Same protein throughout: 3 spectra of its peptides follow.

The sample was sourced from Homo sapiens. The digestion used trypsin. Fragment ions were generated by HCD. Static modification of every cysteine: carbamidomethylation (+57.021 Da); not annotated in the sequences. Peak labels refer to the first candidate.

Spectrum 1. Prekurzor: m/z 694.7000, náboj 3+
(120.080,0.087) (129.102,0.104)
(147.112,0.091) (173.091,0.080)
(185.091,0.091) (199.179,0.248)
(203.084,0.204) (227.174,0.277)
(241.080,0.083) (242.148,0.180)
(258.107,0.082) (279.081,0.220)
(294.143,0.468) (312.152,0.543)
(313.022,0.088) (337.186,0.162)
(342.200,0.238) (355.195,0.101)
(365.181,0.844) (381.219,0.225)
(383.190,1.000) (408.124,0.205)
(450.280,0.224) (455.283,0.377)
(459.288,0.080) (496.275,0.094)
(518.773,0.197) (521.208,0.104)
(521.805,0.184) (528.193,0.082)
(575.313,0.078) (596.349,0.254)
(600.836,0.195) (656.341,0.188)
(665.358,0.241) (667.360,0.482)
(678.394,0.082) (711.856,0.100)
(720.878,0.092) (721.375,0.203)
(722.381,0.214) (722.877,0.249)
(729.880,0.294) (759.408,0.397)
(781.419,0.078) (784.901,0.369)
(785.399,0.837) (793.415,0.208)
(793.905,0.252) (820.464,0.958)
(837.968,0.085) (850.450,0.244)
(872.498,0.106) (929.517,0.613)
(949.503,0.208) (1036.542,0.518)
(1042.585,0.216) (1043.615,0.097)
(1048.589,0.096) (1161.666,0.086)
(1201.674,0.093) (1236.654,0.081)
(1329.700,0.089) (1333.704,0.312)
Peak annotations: 147.11 is y1 +K, 459.29 is y4 +AQL, 596.35 is y5 +H, 759.41 is y6 +Y, 872.50 is y7 +L, 929.52 is y8 +G, 1042.59 is y9 +L, 521.81 is y9 2+, 600.84 is y11 2+ +GT, 1329.70 is y12 +E, 665.36 is y12 2+, 729.88 is y13 2+ +E, 793.91 is y14 2+ +Q, 850.45 is y15 2+ +L, 312.15 is b3 +(pyro)-QVT, 383.19 is b4 +A, 496.28 is b5 +L, 129.10 is y1-H2O, 656.34 is y12-H2O 2+, 720.88 is y13-H2O 2+, 721.38 is y13-NH3 2+, 784.90 is y14-H2O 2+, 785.40 is y14-NH3 2+, 294.14 is b3-H2O, 365.18 is b4-H2O, 355.20 is a4, 173.09 is TA internal, 242.15 is LQ internal, 258.11 is QE internal
Peptide: (pyro)-QVTALQEEGTLGLYHAQLK
Confidence: confident
Looks chimeric with: M(ox)MELVQPSISGVDLDKFR, 3+, precursor 694.35. Ions: 279.08 is b2, 408.12 is b3, 450.28 is y3, 521.21 is b4, 678.39 is y5, 793.42 is y6, 949.50 is y8, 1036.54 is y9, 1236.65 is y11, 1333.70 is y12

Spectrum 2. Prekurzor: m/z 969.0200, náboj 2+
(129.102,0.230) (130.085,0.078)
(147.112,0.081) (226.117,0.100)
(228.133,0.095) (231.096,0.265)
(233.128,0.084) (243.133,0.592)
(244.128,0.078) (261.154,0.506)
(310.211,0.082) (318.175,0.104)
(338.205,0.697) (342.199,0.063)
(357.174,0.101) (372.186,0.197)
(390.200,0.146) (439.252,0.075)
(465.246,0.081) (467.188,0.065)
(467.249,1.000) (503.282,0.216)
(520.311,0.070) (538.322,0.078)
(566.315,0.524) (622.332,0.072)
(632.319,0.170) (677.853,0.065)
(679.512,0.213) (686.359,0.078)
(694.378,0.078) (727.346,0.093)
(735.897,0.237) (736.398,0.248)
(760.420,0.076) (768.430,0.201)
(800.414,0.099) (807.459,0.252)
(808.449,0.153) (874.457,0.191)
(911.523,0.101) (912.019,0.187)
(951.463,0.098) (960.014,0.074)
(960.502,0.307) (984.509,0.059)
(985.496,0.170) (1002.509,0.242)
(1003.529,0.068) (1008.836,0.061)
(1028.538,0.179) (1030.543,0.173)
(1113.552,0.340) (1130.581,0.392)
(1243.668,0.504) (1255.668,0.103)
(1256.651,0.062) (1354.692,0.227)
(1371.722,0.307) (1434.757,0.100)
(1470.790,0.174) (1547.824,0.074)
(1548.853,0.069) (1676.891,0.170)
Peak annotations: 147.11 is y1 +K, 261.15 is y2 +N, 390.20 is y3 +E, 503.28 is y4 +L, 632.32 is y5 +E, 760.42 is y6 +K, 874.46 is y7 +N, 1002.51 is y8 +Q, 1130.58 is y9 +Q, 1243.67 is y10 +L, 622.33 is y10 2+, 1371.72 is y11 +Q, 686.36 is y11 2+, 1470.79 is y12 +V, 735.90 is y12 2+, 800.41 is y13 2+ +E, 338.21 is b3 +(pyro)-QLL, 467.25 is b4 +E, 566.32 is b5 +V, 694.38 is b6 +Q, 807.46 is b7 +L, 1434.76 is b12, 1547.82 is b13 +L, 1676.89 is b14 +E, 129.10 is y1-H2O, 130.09 is y1-NH3, 244.13 is y2-NH3, 372.19 is y3-H2O, 984.51 is y8-H2O, 985.50 is y8-NH3, 1113.55 is y9-NH3, 1354.69 is y11-NH3, 677.85 is y11-NH3 2+, 310.21 is a3, 439.25 is a4, 538.32 is a5, 960.01 is parent-H2O 2+, 960.50 is parent-NH3 2+, 228.13 is VQ internal, 243.13 is LE internal, 342.20 is LEV internal, 357.17 is EVQ internal, 736.40 is y12 2+ 13C
Peptide: (pyro)-QLLEVQLQQNKELENK
Confidence: confident

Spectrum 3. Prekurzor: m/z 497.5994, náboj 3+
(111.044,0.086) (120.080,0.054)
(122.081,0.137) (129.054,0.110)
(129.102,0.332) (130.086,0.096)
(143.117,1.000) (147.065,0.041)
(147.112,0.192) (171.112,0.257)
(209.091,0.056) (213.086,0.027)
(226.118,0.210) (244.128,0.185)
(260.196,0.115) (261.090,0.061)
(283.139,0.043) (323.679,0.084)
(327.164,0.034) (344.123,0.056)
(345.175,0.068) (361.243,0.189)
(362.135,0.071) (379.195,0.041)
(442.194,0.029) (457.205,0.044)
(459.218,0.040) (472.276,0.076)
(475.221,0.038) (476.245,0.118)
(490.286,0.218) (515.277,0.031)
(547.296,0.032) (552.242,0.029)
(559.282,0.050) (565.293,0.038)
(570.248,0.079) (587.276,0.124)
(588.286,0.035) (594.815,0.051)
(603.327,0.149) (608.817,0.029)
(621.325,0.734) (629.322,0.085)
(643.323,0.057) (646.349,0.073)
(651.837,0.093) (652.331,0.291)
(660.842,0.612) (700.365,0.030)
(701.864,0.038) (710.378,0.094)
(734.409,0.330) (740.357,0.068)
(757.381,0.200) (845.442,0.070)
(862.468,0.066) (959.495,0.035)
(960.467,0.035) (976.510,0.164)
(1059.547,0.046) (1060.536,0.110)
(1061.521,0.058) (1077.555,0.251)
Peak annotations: 147.11 is y1 +K, 260.20 is y2 +L, 361.24 is y3 +T, 490.29 is y4 +E, 621.33 is y5 +M, 734.41 is y6 +L, 862.47 is y7 +Q, 976.51 is y8 +N, 1077.56 is y9 +T, 603.33 is y10 2+ +K, 660.84 is y11 2+ +D, 710.38 is y12 2+ +V, 171.11 is b2 +AV, 515.28 is b5 +DKT, 629.32 is b6 +N, 757.38 is b7 +Q, 379.20 is b7 2+, 129.10 is y1-H2O, 130.09 is y1-NH3, 472.28 is y4-H2O, 845.44 is y7-NH3, 1059.55 is y9-H2O, 1060.54 is y9-NH3, 594.82 is y10-NH3 2+, 651.84 is y11-H2O 2+, 652.33 is y11-NH3 2+, 701.86 is y12-NH3 2+, 740.36 is b7-NH3, 143.12 is a2, 244.13 is DK internal, 261.09 is ME internal, 327.16 is DKT-H2O internal, 345.18 is DKT internal, 362.14 is MET internal, 459.22 is DKTN internal, 475.22 is LMET internal
Peptide: AVDKTNQLMETLK
Confidence: confident

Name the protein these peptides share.
Golgin subfamily B member 1 (GOLGB1, Q14789).